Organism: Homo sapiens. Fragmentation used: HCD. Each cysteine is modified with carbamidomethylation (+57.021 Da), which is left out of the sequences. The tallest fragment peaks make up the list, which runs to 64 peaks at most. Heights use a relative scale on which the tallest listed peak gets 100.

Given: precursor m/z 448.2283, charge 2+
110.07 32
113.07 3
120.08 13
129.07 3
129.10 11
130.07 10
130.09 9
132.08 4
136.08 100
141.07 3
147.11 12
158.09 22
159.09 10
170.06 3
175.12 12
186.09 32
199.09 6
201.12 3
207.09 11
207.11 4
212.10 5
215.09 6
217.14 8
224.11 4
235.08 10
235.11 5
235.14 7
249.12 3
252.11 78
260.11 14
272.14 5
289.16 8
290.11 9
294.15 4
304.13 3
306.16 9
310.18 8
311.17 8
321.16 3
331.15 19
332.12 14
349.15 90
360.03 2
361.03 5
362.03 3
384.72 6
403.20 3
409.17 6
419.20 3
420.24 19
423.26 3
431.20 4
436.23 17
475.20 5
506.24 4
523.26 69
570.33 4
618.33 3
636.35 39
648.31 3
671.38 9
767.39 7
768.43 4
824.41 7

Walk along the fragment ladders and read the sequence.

Precursor (2+) at m/z 448.2283: neutral mass 894.442 Da.

y series, read from the C-terminus, starting from water plus a proton (19.018):
y1 175.12: +156.10 = R
y(n) 289.16: +114.04 = possibly N, or G + G
y(n) 436.23: +147.07 = F
y(n) 523.26: +87.03 = S
y(n) 636.35: +113.09 = L/I
y(n) 767.39: +131.04 = M
y(n) 824.41: +57.02 = G
From the last y ion up to MH+: 71.04 = A

The b series goes from the N-terminus, and its starting value is a proton (1.007):
b(n) 129.07: +128.06 = tentatively Q, or A + G, order unknown
b(n) 260.11: +131.04 = M

These steps get as far as AGMLSF[114.04 Da]R, leaving the gaps open. I and L are not distinguished.

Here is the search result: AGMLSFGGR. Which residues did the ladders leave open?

114.04: GG, 114.043 by calculation
Its calculated mass is 894.438 Da, and the precursor gives 894.442.

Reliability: 0.99
Assignments: 120.08 = immonium F, 129.07 = b2, 158.09 = y1-NH3, 175.12 = y1, 260.11 = b3, 272.14 = y3-NH3, 289.16 = y3, 349.15 = int. SFGG, 419.20 = y4-NH3, 436.23 = y4, 506.24 = y5-NH3, 523.26 = y5, 618.33 = y6-H2O, 636.35 = y6, 767.39 = y7, 824.41 = y8